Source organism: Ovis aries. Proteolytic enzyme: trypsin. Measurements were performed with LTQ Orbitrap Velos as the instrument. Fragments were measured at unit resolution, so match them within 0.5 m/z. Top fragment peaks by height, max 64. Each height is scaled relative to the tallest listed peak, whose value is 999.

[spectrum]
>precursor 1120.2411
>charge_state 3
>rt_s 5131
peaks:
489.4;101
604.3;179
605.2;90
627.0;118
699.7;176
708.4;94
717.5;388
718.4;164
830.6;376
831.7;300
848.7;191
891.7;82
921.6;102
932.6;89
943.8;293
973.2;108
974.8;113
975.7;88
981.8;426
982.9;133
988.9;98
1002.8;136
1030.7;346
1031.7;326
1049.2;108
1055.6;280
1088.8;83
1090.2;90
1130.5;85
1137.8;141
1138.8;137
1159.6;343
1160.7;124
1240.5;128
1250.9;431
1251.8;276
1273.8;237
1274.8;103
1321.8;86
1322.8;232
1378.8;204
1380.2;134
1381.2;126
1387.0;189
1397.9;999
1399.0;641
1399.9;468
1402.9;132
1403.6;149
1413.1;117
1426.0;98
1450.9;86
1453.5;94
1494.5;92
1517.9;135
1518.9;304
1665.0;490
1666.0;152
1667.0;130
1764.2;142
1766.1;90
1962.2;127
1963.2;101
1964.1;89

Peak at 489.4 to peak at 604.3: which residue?
The step is 114.9; aspartate (D) has residue mass 115.0 and matches it.

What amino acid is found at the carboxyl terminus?
K (lysine).

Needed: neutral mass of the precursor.
3357.701 Da, which is the difference m/z − 1.00728 multiplied by 3.

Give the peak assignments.
489.4 y4; 604.3 y5; 717.5 y6; 830.6 y7; 943.8 y8; 1030.7 y9; 1159.6 y10; 1273.8 y11; 1402.9 y12; 1517.9 y13; 1665.0 y14; 1764.2 y15; 1962.2 y17; 981.8 y17++; 974.8 b8; 1137.8 b9; 1250.9 b10; 1397.9 b11; 699.7 b11++; 921.6 b15++; 1321.8 b22++; 605.2 y5 isotope; 718.4 y6 isotope; 975.7 b8 isotope; 1160.7 y10 isotope; 1251.8 b10 isotope; 1274.8 y11 isotope; 1399.0 b11 isotope; 1666.0 y14 isotope; 1963.2 y17 isotope

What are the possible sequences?
LKNVDKEFYLFPTVFDENESLLLDDNIK [confident]

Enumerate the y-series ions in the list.
y4, y5, y6, y7, y8, y9, y10, y11, y12, y13, y14, y15 and y17.

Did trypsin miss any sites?
Yes: after K2 and K6 (2 in all).